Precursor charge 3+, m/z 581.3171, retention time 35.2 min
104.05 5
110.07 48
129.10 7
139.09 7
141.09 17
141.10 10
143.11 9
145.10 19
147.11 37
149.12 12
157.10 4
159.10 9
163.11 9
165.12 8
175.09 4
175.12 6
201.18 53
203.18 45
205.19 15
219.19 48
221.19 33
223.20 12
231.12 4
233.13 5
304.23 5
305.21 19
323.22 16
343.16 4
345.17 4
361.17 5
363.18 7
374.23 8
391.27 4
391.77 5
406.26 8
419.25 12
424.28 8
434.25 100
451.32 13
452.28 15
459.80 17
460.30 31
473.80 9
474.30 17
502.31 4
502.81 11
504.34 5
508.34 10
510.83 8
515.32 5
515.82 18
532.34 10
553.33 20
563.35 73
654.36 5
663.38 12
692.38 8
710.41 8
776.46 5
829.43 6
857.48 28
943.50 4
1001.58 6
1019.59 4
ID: (itraq8)-NLMLHHEFLQR
Certainty: probable
Modifications: an iTRAQ 8-plex tag on the N-terminus; Precursor mass error: -6.1 ppm; Share of listed intensity explained: 11%; Backbone bonds with an ion: 7 of 10; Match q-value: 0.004; Measured neutral mass: 1740.929 Da
Matched peaks:
104.05 5 imm M
110.07 48 imm H
129.10 7 n/a
139.09 7 n/a
141.09 17 n/a
141.10 10 n/a
143.11 9 n/a
145.10 19 n/a
147.11 37 n/a
149.12 12 n/a
157.10 4 n/a
159.10 9 n/a
163.11 9 n/a
165.12 8 n/a
175.09 4 n/a
175.12 6 y1
201.18 53 n/a
203.18 45 n/a
205.19 15 n/a
219.19 48 n/a
221.19 33 n/a
223.20 12 n/a
231.12 4 n/a
233.13 5 n/a
304.23 5 n/a
305.21 19 n/a
323.22 16 n/a
343.16 4 n/a
345.17 4 n/a
361.17 5 n/a
363.18 7 n/a
374.23 8 n/a
391.27 4 n/a
391.77 5 n/a
406.26 8 n/a
419.25 12 b1
424.28 8 n/a
434.25 100 n/a
451.32 13 n/a
452.28 15 n/a
459.80 17 n/a
460.30 31 n/a
473.80 9 n/a
474.30 17 n/a
502.31 4 n/a
502.81 11 n/a
504.34 5 n/a
508.34 10 n/a
510.83 8 n/a
515.32 5 n/a
515.82 18 n/a
532.34 10 b2
553.33 20 n/a
563.35 73 n/a
654.36 5 n/a
663.38 12 b3
692.38 8 y5
710.41 8 n/a
776.46 5 b4
829.43 6 y6
857.48 28 n/a
943.50 4 n/a
1001.58 6 n/a
1019.59 4 n/a

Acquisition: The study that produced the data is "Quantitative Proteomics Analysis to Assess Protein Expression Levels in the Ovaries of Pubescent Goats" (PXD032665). The sample was taken from Capra hircus. Sample conditions: strain: Anhui white goat; material: ovary; itraq mix: prepubertal and pubertal ovaries. The peptides result from digestion with trypsin. Run on Q Exactive HF.